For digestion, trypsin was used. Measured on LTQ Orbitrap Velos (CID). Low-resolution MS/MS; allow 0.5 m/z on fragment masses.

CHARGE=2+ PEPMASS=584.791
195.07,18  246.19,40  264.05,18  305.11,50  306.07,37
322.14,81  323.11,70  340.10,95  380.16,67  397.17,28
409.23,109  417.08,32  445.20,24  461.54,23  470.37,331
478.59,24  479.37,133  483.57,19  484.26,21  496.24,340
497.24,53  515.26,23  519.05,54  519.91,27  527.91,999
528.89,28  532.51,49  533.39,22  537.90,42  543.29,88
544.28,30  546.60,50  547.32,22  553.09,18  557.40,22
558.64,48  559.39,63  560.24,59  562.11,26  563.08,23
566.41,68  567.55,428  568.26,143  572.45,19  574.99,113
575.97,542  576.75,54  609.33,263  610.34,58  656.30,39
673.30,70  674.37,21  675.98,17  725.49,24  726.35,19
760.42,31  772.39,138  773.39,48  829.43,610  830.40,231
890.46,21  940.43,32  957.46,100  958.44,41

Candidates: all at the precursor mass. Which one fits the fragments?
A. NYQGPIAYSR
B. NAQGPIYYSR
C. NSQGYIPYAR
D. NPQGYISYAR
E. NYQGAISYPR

D
The b and y ion matches total 6 for A, 1 for B, 5 for C, 15 for D and 1 for E.

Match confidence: confident, 99%
Peak annotations: 195.07 b(2)-NH3; 246.19 y(2); 322.14 b(3)-H2O; 340.10 b(3); 380.16 b(4)-NH3; 397.17 b(4); 409.23 y(3); 470.37 y(8)-H2O^2; 479.37 y(8)^2; 496.24 y(4); 497.24 y(4) iso1; 527.91 y(9)^2; 543.29 b(5)-NH3; 544.28 b(5)-NH3 iso1; 560.24 b(5); 575.97 prec-H2O^2; 609.33 y(5); 610.34 y(5) iso1; 656.30 b(6)-NH3; 673.30 b(6); 674.37 b(6) iso1; 760.42 b(7); 772.39 y(6); 773.39 y(6) iso1; 829.43 y(7); 830.40 y(7) iso1; 940.43 y(8)-NH3; 957.46 y(8); 958.44 y(8) iso1